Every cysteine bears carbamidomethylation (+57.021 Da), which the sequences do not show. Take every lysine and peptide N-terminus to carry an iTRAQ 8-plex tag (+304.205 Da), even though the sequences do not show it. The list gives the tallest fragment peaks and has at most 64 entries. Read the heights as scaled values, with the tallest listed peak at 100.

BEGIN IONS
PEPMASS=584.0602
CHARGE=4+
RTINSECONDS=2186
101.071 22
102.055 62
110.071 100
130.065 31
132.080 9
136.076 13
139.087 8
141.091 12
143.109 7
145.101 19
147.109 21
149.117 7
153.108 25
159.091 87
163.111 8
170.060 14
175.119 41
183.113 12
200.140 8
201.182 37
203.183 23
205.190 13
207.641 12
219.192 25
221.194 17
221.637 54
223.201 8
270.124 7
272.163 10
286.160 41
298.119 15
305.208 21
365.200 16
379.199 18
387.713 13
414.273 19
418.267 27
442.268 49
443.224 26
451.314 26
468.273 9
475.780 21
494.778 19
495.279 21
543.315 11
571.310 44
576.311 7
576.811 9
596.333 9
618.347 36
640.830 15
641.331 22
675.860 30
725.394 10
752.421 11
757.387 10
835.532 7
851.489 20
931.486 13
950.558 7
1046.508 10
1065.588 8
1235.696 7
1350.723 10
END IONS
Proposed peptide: HEWQVNGLDDIKDR
Confidence: 90%
Mods: only the fixed ones; Share of listed intensity explained: 52%; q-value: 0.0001; Source protein: Cofilin 2 (CFL2, A0A8C2R3H9); Taxon: Capra hircus; Neutral mass: 2332.212 Da; Residues whose order the peaks leave open: V5-N6, G7-L8, I11-D13
Fragment matches: 175.119 is y1 | 835.532 is y4 | 418.267 is y4 2+ | 950.558 is y5 | 475.780 is y5 2+ | 1065.588 is y6 | 1235.696 is y8 | 618.347 is y8 2+ | 442.268 is b1 | 221.637 is b1 2+ | 571.310 is b2 | 286.160 is b2 2+ | 757.387 is b3 | 379.199 is b3 2+ | 443.224 is b4 2+ | 414.273 is a1 | 543.315 is a2 | 101.071 is imm Q | 102.055 is imm E | 110.071 is imm H | 159.091 is imm W

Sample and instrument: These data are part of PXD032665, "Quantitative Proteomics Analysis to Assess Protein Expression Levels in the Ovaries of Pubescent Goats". The biological source of the sample is Capra hircus. Sample details: strain: Anhui white goat; material: ovary; itraq mix: prepubertal and pubertal ovaries. Proteins were proteolysed with trypsin. The data come from Q Exactive HF.